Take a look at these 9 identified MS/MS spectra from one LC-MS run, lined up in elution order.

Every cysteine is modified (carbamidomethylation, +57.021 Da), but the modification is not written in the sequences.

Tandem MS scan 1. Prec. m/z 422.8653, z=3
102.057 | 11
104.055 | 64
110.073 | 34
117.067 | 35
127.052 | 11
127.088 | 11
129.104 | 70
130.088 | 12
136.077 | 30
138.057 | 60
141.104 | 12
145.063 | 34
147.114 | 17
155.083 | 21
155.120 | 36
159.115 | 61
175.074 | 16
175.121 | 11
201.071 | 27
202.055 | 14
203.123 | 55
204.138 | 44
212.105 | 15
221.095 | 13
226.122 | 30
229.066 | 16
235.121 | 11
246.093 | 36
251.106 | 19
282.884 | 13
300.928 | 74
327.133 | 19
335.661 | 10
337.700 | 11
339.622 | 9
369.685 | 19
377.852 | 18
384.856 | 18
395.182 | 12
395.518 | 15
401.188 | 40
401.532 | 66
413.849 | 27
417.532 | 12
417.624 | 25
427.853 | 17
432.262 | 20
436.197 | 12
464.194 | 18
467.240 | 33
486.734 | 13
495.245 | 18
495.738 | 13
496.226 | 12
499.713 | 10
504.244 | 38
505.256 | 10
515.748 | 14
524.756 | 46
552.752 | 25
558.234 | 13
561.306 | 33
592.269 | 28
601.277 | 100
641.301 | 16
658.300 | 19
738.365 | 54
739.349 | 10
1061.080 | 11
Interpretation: AM(ox)DSGDIEKER, highly likely
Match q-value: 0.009; Source protein: Large ribosomal subunit assembly factor BipA (typA, A0AAW9JUU0); Protein's organism: Carnobacterium maltaromaticum
Matched peaks: 401.532 = prec-CH4SO³⁺, 104.055 = M immonium, 524.756 = y9²⁺, 467.240 = y8²⁺, 561.306 = y4, 201.071 = b2-H2O, 155.083 = b2-CH4SO, 432.262 = y3, 515.748 = y9-H2O²⁺, 102.057 = E immonium, 337.700 = y5²⁺, 175.121 = y1

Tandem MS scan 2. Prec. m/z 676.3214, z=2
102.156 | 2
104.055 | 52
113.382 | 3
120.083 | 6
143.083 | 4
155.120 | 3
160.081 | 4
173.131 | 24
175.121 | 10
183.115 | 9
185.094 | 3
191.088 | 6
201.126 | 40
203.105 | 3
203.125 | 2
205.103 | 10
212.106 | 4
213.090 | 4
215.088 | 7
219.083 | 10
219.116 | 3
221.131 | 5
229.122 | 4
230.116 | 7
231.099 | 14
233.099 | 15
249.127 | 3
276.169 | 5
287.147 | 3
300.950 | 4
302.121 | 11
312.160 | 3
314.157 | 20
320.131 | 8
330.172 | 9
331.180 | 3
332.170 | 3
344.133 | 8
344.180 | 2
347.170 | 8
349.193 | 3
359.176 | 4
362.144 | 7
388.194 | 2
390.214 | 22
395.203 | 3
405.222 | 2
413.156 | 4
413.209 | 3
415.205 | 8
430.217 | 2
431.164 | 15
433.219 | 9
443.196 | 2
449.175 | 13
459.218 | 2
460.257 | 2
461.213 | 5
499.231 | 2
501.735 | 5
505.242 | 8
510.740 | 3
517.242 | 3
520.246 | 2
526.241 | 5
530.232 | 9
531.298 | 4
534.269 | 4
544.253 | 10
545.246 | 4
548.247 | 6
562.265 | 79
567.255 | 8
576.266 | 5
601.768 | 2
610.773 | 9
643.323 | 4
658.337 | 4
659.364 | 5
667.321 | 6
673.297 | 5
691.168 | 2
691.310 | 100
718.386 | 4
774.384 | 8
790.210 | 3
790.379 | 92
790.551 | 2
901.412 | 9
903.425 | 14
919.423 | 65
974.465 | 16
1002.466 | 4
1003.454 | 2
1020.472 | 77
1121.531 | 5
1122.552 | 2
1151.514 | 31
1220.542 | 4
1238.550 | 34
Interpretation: ISMTEVEGDNTR, almost certain
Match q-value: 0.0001; Source protein: Pyruvate kinase (pyk, A0AAW9JYQ7); Protein's organism: Carnobacterium maltaromaticum
Matched peaks: 691.310 = y6, 790.379 = b7, 562.265 = b5, 1020.472 = y9, 919.423 = y8, 104.055 = M immonium, 201.126 = b2, 1238.550 = y11, 1151.514 = y10, 173.131 = a2, 390.214 = y3, 314.157 = b3-H2O, 233.099 = internal MT, 231.099 = internal TE, 449.175 = internal SMTE, 302.121 = internal SMT-H2O, 175.121 = y1, 544.253 = b5-H2O, 205.103 = internal MT-CO, 219.083 = internal SM, 433.219 = b4, 901.412 = y8-H2O, 330.172 = internal TEV, 610.773 = y11-H2O²⁺, 183.115 = b2-H2O, 415.205 = b4-H2O, 320.131 = internal SMT, 567.255 = y10-H2O²⁺, 344.133 = internal MTE-H2O, 505.242 = y4, 362.144 = internal MTE, 215.088 = internal MT-H2O, 191.088 = internal SM-CO, 667.321 = prec-H2O²⁺, 673.297 = y6-H2O, 501.735 = y9-H2O²⁺, 461.213 = internal MTEV, 276.169 = y2, 576.266 = y10²⁺, 1002.466 = y9-H2O, 1220.542 = y11-H2O, 229.122 = internal EV, 643.323 = b6-H2O, 213.090 = internal TE-H2O, 534.269 = a5, 203.105 = internal TE-CO, 510.740 = y9²⁺, 332.170 = b3, 312.160 = internal TEV-H2O, 459.218 = internal TEVE, 405.222 = a4, 1003.454 = y9-NH3
Likely co-fragmented peptide: GATFAEDQAIGDR [z=2] - 230.116 = b3, 347.170 = y3, 460.257 = y4, 531.298 = y5, 774.384 = y7, 903.425 = y8, 974.465 = y9, 1121.531 = y10

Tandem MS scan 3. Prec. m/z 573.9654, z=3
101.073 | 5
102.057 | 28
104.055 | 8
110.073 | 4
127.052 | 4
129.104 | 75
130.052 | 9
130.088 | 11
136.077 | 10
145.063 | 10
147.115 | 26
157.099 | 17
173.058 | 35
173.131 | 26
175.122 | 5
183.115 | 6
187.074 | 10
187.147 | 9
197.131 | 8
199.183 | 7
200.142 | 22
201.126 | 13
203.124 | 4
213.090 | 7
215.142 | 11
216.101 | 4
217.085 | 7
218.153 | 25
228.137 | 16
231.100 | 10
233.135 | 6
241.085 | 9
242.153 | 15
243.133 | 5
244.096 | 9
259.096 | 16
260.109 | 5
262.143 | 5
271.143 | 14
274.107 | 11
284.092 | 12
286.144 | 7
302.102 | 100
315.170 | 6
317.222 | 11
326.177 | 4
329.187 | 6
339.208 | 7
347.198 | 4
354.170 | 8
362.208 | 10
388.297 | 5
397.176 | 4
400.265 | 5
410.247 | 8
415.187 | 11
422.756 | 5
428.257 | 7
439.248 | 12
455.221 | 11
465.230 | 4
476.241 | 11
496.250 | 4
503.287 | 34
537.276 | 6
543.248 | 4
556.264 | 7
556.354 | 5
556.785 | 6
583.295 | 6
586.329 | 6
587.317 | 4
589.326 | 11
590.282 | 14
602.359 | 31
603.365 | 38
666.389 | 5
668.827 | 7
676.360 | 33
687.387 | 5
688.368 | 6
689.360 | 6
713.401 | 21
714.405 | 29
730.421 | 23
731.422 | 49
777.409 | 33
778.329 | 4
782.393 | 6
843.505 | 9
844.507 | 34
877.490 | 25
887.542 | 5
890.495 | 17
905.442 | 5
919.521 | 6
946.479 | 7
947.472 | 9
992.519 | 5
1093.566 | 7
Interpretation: GVNLNETDPNYDLKK, almost certain
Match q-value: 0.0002; Source protein: Anaerobic ribonucleoside-triphosphate reductase (nrdD, A0AAW9K2U6); Protein's organism: Carnobacterium maltaromaticum
Matched peaks: 129.104 = a2, 102.057 = E immonium, 147.115 = y1, 877.490 = y7, 157.099 = b2, 271.143 = b3, 439.248 = y7²⁺, 130.088 = y1-NH3, 136.077 = Y immonium, 668.827 = y11²⁺, 1093.566 = y9, 782.393 = y13²⁺, 666.389 = y5, 992.519 = y8, 388.297 = y3

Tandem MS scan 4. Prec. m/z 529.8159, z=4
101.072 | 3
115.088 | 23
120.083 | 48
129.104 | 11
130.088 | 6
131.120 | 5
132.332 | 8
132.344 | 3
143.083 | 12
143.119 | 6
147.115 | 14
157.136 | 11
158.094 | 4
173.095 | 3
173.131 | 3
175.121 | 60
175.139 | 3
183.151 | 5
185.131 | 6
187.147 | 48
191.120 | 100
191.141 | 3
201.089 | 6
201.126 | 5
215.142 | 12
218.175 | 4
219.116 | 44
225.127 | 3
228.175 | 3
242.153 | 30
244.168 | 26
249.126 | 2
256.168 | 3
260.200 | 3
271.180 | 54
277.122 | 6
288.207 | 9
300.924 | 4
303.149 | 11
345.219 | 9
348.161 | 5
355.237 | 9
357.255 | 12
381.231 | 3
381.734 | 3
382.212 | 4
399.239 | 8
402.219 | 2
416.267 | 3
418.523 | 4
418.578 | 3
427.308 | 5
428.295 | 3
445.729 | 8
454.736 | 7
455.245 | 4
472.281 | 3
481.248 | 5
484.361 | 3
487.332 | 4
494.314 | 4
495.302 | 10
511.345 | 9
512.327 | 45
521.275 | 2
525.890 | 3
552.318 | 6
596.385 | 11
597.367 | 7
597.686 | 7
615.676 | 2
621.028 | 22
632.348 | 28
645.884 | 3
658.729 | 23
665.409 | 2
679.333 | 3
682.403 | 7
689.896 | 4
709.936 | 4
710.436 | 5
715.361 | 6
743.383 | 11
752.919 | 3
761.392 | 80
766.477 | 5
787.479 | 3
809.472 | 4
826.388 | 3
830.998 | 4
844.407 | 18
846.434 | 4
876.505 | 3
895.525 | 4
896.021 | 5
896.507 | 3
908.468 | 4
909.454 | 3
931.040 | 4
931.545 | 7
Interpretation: AAIAEELKDRPVVQPAAPIK, almost certain
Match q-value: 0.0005; Source protein: Membrane protein insertase YidC (yidC, A0AAW9K1B9); Protein's organism: Carnobacterium maltaromaticum
Matched peaks: 658.729 = y18³⁺, 115.088 = a2, 621.028 = y17³⁺, 147.115 = y1, 143.083 = b2, 357.255 = y3, 596.385 = y6, 129.104 = y1-H2O, 682.403 = y19³⁺, 931.545 = y17²⁺ 13C, 130.088 = y1-NH3, 896.021 = y16²⁺ 13C, 766.477 = y14²⁺, 710.436 = y13²⁺ 13C, 830.998 = y15²⁺, 895.525 = y16²⁺, 709.936 = y13²⁺, 809.472 = b15²⁺, 931.040 = y17²⁺, 101.072 = Q immonium, 256.168 = b3, 260.200 = y2, 645.884 = y12²⁺, 428.295 = y4, 228.175 = a3

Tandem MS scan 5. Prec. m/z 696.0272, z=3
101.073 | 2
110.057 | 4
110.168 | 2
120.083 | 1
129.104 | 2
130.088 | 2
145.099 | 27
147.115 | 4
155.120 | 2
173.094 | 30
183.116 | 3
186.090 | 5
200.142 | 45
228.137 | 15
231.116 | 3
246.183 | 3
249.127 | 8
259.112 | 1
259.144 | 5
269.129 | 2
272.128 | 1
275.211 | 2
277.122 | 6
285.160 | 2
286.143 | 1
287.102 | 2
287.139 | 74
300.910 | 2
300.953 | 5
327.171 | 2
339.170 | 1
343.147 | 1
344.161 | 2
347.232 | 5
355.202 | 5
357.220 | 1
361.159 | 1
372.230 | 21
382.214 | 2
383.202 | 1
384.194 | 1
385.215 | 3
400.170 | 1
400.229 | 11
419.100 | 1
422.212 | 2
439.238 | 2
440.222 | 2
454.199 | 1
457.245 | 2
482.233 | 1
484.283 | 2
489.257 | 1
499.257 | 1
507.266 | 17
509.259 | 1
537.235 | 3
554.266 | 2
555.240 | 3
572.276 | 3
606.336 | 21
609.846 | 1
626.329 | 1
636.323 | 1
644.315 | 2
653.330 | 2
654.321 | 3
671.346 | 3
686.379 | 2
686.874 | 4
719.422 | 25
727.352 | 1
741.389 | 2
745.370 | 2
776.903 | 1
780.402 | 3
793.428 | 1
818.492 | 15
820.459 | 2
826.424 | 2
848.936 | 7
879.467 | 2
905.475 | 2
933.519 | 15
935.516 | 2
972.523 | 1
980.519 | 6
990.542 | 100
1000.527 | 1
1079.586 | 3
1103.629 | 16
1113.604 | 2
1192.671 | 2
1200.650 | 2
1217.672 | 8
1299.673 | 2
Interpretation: EFIGSASSDLVTVTMTGDKK, highly likely
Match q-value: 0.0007; Source protein: Nucleoid-associated protein RAK27_12075 (RAK27_12075, A0AAW9K6Q2); Protein's organism: Carnobacterium maltaromaticum
Matched peaks: 372.230 = y3-H2O, 249.127 = a2, 848.936 = y17²⁺, 277.122 = b2, 980.519 = y9, 147.115 = y1, 780.402 = y7, 1079.586 = y10, 879.467 = y8, 741.389 = y14²⁺, 129.104 = y1-H2O, 130.088 = y1-NH3, 905.475 = y18²⁺, 1192.671 = y11, 275.211 = y2, 259.112 = b2-H2O, 776.903 = y15²⁺, 120.083 = F immonium
Likely co-fragmented peptide: TANIGDVIVCTVK [z=2] - 173.094 = b2, 246.183 = y2, 287.139 = b3, 347.232 = y3, 457.245 = b5, 507.266 = y4, 572.276 = b6, 606.336 = y5, 671.346 = b7, 719.422 = y6, 818.492 = y7, 933.519 = y8, 990.542 = y9, 1103.629 = y10, 1217.672 = y11

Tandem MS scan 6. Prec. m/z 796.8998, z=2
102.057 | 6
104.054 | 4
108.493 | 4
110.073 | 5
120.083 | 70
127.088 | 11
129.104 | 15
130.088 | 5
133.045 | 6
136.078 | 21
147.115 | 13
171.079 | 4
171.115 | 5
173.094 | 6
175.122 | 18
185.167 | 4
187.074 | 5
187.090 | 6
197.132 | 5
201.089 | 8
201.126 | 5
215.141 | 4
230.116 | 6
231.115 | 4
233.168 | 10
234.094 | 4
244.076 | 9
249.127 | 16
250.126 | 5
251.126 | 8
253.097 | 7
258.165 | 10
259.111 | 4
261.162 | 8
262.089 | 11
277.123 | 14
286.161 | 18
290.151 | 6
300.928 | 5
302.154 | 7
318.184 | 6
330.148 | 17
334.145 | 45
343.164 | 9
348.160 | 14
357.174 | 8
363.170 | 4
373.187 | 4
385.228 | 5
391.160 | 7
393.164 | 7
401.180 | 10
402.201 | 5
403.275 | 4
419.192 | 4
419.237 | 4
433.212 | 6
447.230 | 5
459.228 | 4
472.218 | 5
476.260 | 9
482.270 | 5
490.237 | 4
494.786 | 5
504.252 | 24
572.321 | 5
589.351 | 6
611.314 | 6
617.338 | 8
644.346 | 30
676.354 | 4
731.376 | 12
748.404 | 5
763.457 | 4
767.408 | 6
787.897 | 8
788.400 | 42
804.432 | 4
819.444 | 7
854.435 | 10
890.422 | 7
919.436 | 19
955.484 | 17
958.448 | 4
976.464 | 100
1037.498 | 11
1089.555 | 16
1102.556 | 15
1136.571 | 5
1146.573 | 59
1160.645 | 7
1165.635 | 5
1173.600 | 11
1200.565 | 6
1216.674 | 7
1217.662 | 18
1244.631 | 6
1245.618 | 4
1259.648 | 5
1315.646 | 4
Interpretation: ADFIGIGMGSPGTVDR, almost certain
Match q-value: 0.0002; Source protein: Glucokinase (RAK27_06255, A0AAW9JSJ6); Protein's organism: Carnobacterium maltaromaticum
Matched peaks: 976.464 = y10, 120.083 = F immonium, 1146.573 = y12, 334.145 = b3, 788.400 = y8, 644.346 = y6, 504.252 = b5, 919.436 = y9, 175.122 = y1, 1089.555 = y11, 731.376 = y7, 233.168 = internal FI-CO, 476.260 = a5, 343.164 = internal SPGT, 787.897 = prec-H2O²⁺, 261.162 = internal FI, 617.338 = b6, 318.184 = internal FIG, 290.151 = y2, 433.212 = internal DFIG, 187.074 = b2, 201.126 = internal TV, 1259.648 = y13, 171.115 = internal IG, 447.230 = b4, 419.237 = a4, 958.448 = y10-H2O, 104.054 = M immonium
Likely co-fragmented peptide: MFNYFCNDVQVR [z=2] - 393.164 = b3, 890.422 = y7, 1037.498 = y8, 1200.565 = y9

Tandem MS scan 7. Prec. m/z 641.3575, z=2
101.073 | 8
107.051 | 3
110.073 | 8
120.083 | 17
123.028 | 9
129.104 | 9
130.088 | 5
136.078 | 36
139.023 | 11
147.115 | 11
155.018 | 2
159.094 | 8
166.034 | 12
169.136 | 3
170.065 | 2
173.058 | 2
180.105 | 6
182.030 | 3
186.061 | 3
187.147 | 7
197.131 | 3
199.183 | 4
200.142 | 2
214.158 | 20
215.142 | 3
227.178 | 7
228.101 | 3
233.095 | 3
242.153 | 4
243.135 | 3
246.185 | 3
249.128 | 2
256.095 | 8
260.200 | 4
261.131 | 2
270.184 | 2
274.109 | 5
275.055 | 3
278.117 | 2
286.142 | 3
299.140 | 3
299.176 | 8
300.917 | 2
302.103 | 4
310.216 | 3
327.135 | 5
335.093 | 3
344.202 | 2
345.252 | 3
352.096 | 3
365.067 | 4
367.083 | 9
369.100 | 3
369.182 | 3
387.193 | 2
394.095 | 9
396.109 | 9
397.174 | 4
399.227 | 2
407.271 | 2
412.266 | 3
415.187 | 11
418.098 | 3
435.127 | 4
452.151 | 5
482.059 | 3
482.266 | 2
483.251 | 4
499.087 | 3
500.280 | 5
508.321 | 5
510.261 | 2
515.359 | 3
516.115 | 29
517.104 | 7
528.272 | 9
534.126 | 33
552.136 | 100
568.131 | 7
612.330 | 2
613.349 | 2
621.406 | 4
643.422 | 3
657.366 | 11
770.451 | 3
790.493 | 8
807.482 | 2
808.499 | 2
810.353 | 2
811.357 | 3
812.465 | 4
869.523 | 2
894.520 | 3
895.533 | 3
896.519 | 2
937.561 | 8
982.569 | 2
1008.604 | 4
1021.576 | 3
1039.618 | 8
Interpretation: DGTAFFQGIVVK, highly likely
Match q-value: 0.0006; Source protein: Asparagine--tRNA ligase (asnS, A0AAW9KA48); Protein's organism: Carnobacterium maltaromaticum
Matched peaks: 120.083 = F immonium, 147.115 = y1, 129.104 = y1-H2O, 101.073 = Q immonium, 937.561 = y8, 256.095 = b3-H2O, 790.493 = y7, 327.135 = b4-H2O, 130.088 = y1-NH3, 274.109 = b3, 1008.604 = y9, 515.359 = y5, 643.422 = y6, 345.252 = y3, 246.185 = y2, 173.058 = b2

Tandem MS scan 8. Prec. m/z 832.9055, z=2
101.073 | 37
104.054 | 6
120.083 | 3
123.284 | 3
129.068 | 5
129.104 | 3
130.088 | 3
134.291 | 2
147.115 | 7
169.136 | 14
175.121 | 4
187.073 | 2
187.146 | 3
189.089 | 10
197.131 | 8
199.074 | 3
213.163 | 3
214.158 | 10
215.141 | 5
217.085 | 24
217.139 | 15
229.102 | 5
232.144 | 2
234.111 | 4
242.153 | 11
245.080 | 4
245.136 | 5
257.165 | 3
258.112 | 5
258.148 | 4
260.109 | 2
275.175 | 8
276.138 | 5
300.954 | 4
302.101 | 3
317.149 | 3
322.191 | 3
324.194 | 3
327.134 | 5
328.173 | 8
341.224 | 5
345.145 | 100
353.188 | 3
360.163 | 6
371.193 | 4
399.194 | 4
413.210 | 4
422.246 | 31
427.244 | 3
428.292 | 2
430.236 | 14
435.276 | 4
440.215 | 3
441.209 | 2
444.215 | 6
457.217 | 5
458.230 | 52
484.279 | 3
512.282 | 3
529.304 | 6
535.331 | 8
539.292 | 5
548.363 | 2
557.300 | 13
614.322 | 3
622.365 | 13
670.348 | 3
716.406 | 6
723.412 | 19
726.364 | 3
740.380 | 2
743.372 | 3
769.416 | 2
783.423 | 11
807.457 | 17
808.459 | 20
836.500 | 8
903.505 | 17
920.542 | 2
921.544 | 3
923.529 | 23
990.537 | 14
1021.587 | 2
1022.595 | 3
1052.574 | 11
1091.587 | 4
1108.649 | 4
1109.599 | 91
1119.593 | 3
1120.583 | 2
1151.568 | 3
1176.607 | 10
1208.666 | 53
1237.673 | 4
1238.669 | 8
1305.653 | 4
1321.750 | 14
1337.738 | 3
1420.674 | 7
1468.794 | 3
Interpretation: LMDEGESPEEILFR, highly likely
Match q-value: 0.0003; Source protein: 33 kDa chaperonin (hslO, A0AAW9K0G2); Protein's organism: Carnobacterium maltaromaticum
Matched peaks: 903.505 = y7, 217.139 = a2, 990.537 = y8, 1176.607 = y10, 1420.674 = y12, 360.163 = b3, 104.054 = M immonium, 245.136 = b2, 435.276 = y3, 175.121 = y1, 1305.653 = y11, 1119.593 = y9, 120.083 = F immonium, 322.191 = y2, 548.363 = y4

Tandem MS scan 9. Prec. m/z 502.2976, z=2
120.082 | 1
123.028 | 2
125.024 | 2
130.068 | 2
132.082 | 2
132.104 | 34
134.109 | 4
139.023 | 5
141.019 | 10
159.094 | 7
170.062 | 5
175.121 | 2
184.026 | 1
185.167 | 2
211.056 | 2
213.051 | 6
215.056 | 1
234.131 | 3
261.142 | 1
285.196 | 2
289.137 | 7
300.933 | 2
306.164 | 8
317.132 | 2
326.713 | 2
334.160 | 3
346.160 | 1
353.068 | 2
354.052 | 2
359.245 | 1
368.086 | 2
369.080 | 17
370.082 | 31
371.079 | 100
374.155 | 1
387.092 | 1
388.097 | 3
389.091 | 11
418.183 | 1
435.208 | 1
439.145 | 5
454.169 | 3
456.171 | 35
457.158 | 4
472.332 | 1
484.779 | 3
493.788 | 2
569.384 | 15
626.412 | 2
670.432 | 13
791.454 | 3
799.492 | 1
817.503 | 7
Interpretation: WFTPLALR, almost certain
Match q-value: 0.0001; Source protein: ABC transporter permease (RAK27_17095, A0AAW9JXR7); Protein's organism: Carnobacterium maltaromaticum
Matched peaks: 569.384 = y5, 670.432 = y6, 306.164 = a2, 159.094 = W immonium, 817.503 = y7, 334.160 = b2, 175.121 = y1, 285.196 = y5²⁺, 493.788 = prec-NH3²⁺, 326.713 = y6-H2O²⁺, 435.208 = b3, 120.082 = F immonium, 472.332 = y4, 359.245 = y3, 799.492 = y7-H2O

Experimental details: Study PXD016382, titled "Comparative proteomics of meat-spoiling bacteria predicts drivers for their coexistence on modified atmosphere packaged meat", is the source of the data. The sample: material: bacterial cells; medium: meat simulation medium; time: exponential growth phase. The digestion used trypsin. Measured on Q Exactive HF-X (HCD).